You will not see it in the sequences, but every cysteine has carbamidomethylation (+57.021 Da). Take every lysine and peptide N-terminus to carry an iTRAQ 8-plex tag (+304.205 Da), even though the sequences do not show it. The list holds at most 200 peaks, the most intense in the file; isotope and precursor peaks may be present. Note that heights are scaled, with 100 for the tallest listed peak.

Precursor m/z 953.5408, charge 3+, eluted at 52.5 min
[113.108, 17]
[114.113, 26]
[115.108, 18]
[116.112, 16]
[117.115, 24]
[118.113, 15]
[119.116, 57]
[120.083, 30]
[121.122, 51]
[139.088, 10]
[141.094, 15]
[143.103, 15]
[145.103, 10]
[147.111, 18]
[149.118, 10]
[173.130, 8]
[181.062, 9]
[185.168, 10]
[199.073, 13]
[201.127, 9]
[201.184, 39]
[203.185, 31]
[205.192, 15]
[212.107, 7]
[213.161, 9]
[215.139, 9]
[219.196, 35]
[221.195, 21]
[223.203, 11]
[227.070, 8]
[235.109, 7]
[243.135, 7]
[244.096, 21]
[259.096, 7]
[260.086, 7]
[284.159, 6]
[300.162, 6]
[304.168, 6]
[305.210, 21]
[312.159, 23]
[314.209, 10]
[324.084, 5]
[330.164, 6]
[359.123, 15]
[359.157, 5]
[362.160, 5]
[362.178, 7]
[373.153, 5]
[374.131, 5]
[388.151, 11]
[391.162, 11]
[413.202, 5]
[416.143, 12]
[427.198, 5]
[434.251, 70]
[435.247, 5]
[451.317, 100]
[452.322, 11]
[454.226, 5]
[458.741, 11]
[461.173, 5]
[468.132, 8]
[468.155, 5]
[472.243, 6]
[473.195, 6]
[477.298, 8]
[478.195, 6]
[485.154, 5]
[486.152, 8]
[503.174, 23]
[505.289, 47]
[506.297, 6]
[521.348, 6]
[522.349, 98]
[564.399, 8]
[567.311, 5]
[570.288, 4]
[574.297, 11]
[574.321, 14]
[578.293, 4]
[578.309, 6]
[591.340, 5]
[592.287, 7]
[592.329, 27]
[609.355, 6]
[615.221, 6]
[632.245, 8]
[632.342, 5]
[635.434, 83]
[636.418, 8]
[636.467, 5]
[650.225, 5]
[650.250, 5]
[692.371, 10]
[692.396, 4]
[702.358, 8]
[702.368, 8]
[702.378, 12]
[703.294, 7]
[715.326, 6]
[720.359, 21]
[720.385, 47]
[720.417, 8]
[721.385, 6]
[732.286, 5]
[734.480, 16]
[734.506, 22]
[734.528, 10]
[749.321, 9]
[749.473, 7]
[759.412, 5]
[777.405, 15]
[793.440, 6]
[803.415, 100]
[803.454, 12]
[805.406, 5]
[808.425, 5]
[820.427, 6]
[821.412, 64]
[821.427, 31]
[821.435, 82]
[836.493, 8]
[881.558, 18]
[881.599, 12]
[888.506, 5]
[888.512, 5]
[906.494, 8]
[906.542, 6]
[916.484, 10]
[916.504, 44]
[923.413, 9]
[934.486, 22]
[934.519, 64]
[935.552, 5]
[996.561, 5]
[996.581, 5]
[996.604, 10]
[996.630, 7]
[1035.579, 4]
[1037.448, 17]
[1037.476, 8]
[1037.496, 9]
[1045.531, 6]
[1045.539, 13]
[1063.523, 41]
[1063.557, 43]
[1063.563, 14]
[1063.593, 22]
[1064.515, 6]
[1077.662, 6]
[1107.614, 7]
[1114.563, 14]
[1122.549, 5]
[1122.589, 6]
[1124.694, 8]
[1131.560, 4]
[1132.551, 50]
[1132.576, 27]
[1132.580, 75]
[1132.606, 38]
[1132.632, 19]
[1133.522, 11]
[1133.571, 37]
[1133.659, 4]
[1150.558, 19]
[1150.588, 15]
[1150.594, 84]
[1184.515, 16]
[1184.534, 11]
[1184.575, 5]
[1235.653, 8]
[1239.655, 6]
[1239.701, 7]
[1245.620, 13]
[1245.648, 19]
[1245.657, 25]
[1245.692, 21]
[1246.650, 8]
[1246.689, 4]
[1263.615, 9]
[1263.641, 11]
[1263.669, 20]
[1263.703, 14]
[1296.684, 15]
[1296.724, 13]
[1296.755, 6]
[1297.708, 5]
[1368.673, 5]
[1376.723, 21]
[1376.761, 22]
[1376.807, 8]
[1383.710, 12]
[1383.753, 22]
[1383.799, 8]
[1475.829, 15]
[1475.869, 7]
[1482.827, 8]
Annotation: 451.317 [y1 +K], 522.349 [y2 +A], 635.434 [y3 +I], 734.506 [y4 +V], 881.558 [y5 +F], 996.604 [y6 +D], 1239.701 [y8 +DQ], 1296.724 [y9 +G], 1383.753 [y10 +S], 692.371 [y10^2+], 1482.827 [y11 +V], 434.251 [b1 +E], 505.289 [b2 +A], 592.329 [b3 +S], 720.385 [b4 +Q], 821.427 [b5 +T], 934.519 [b6 +L], 1063.557 [b7 +E], 1150.588 [b8 +S], 1263.669 [b9 +I], 1376.761 [b10 +L], 1475.829 [b11 +V], 1107.614 [y7-NH3], 574.321 [b3-H2O], 702.378 [b4-H2O], 803.415 [b5-H2O], 916.504 [b6-H2O], 1045.539 [b7-H2O], 1132.580 [b8-H2O], 1133.571 [b8-NH3], 1245.657 [b9-H2O], 477.298 [a2], 793.440 [a5], 1122.589 [a8], 213.161 [internal LV], 215.139 [internal TL], 243.135 [internal LE], 260.086 [internal SGD], 314.209 [internal SIL], 330.164 [internal LES], 359.157 [internal VSGD], 391.162 [internal QDF], 416.143 [internal GDQD], 472.243 [internal QTLE], 305.210 [intact tag], 113.108 [tag reporter], 114.113 [tag reporter], 115.108 [tag reporter], 116.112 [tag reporter], 117.115 [tag reporter], 118.113 [tag reporter], 119.116 [tag reporter], 121.122 [tag reporter], 452.322 [y1 13C], 506.297 [b2 13C], 721.385 [b4 13C], 1246.650 [b9-H2O 13C]
Candidate: EASQTLESILVSGDQDFVIAK
Match confidence: almost certain
Elemental formula: C112[13C]14H208N30[15N]2O42 | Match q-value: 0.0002 | Source protein: protein-disulfide reductase (Ahy_A03g011098, A0A445DPK4) | Order not shown by the fragments: D14-Q15

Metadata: Organism: Arachis hypogaea. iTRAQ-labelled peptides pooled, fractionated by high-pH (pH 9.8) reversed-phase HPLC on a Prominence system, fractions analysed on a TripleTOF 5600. Sample conditions: run type: fraction series; material: shell; extract: high-pH reversed-phase peptide fraction; itraq channels: mixed treatment conditions. Protein cleavage by trypsin. Measured on TripleTOF 5600.